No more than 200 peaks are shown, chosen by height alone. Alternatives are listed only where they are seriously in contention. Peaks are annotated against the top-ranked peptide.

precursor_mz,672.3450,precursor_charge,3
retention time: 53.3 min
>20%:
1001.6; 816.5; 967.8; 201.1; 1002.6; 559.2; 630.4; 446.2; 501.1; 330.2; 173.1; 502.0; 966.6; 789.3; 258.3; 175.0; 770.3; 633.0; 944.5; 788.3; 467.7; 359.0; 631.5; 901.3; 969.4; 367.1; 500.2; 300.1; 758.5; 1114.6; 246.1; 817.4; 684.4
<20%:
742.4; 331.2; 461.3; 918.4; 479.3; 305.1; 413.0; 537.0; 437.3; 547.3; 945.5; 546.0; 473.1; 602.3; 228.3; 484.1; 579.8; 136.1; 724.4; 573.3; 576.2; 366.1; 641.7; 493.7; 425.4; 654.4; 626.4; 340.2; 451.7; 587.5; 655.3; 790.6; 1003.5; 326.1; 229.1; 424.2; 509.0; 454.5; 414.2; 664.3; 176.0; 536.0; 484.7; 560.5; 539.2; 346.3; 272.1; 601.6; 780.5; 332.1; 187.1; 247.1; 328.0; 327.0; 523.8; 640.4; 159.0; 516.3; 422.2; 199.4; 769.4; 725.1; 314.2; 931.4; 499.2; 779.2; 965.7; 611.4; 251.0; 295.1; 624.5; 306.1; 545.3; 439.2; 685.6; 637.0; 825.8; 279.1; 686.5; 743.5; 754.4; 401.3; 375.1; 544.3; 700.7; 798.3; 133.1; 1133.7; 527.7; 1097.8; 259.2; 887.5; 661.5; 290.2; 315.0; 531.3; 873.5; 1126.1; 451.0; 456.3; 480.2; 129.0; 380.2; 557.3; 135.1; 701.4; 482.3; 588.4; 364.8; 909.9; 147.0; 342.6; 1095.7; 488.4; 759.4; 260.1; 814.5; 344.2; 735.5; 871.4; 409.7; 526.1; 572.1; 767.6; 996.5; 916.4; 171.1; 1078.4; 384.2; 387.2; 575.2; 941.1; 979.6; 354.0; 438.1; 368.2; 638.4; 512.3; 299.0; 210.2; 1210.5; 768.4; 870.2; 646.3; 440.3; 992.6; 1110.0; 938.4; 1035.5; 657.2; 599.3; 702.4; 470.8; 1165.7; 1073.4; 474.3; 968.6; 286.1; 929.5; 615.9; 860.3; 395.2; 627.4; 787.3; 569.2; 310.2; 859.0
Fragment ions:
446.2,y4
559.2,y5 +I
630.4,y6 +A
816.5,y8 +GE
887.5,y9 +A
944.5,y10 +G
1001.6,y11 +G
501.1,y11^2+
1114.6,y12 +I
201.1,b2 +SL
544.3,b5 +DDL
788.3,b7 +ED
901.3,b8 +I
770.3,b7-H2O
996.5,b9-H2O
173.1,a2
817.4,y8 isotope
945.5,y10 isotope
1002.6,y11 isotope
Leading candidate: SLDDLEDIIGGAGEAIADLK
How sure: highly likely
Lower-ranked matches: nothing close
PTMs: none
Chemical formula: C86H143N21O34
Calculated mass: 2014.0106 Da
Precursor mass error: +1.3 ppm
Explained intensity: 21%
Bonds covered: 11 of 19
Order not shown by the fragments: S1-L2, D3-L5, E6-D7, G13-E14, A17-K20

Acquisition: The biological material was derived from Arabidopsis thaliana. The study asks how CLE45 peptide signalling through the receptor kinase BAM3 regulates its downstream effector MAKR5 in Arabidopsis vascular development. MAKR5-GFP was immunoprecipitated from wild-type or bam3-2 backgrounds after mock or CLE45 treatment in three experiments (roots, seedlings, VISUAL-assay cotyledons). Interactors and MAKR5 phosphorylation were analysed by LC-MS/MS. Experimental condition: treatment: CLE45 peptide; material: roots; dose: 20 nM; time: 3 h treatment; extract: anti-GFP immunoprecipitate, gel lane 15-250 kDa. Digestion of the proteins employed trypsin. Instrument: Orbitrap Fusion. Expect fragment mass errors of up to 0.5 m/z.